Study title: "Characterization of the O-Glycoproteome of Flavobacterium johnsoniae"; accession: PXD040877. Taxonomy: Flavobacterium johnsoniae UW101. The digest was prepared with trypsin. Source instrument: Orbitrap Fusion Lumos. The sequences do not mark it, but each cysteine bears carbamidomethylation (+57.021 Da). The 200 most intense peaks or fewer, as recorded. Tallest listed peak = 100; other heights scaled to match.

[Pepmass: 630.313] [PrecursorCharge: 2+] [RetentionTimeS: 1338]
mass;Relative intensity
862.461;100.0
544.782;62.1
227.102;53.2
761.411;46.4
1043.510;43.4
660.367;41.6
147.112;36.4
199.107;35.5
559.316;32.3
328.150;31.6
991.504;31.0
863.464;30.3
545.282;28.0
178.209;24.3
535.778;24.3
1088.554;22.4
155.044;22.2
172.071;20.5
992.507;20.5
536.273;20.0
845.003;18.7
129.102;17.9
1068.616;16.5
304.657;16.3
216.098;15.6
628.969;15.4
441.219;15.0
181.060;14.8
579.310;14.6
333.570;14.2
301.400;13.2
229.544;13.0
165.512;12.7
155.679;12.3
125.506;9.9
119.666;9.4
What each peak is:
147.11 → y1
559.32 → y6
660.37 → y7
761.41 → y8
862.46 → y9
991.50 → y10
1088.55 → y11
544.78 → y11(2+)
172.07 → b2
129.10 → y1-H2O
535.78 → y11-H2O(2+)
536.27 → y11-NH3(2+)
155.04 → b2-NH3
199.11 → int(PE-CO)
216.10 → int(TGG)
227.10 → int(PE)
328.15 → int(PET)
545.28 → y11(2+) M+1
863.46 → y9 M+1
992.51 → y10 M+1
What it could be: {"GNPETTTGGNALK": 0.99}
Elemental formula: C51H86N16O21 | Backbone bonds with an ion: 7 of 12 | Neutral mass: 1258.611 Da | Cleavage: one end was not made by the enzyme | Stretches of unproven order: G1-N2, G8-L12